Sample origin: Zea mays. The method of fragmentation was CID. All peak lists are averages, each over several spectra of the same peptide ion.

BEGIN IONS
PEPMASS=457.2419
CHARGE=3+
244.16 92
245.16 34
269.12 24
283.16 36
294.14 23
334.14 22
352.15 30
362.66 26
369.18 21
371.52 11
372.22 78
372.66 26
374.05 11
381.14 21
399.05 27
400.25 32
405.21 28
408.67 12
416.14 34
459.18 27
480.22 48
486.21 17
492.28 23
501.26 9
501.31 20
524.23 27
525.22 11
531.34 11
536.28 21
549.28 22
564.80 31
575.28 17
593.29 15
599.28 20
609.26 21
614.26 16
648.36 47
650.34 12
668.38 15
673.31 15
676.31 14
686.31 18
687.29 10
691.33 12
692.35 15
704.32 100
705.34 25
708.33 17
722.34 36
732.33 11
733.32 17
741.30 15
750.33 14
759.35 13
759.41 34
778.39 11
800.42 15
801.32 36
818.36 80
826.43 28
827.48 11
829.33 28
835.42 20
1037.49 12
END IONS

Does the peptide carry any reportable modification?
No, none to report.

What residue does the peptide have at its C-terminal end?
That is lysine (K).

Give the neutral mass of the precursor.
1368.704 Da, which is the difference m/z − 1.00728 multiplied by 3.

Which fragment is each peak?
244.16 = y2+, 372.22 = y4+, 648.36 = y6+, 352.15 = b3+, 480.22 = b4+, 593.29 = b5+, 722.34 = b6+, 835.42 = b7+, 759.41 = y7-H2O+, 501.26 = y9-NH3++, 334.14 = b3-H2O+, 575.28 = b5-H2O+, 704.32 = b6-H2O+, 818.36 = b7-NH3+, 1037.49 = b9-H2O+, 381.14 = internal HDQ, 405.21 = internal LYGA, 486.21 = internal DQIE

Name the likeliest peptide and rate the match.
VHDQIELYGAPK
Confidence in the match: very strong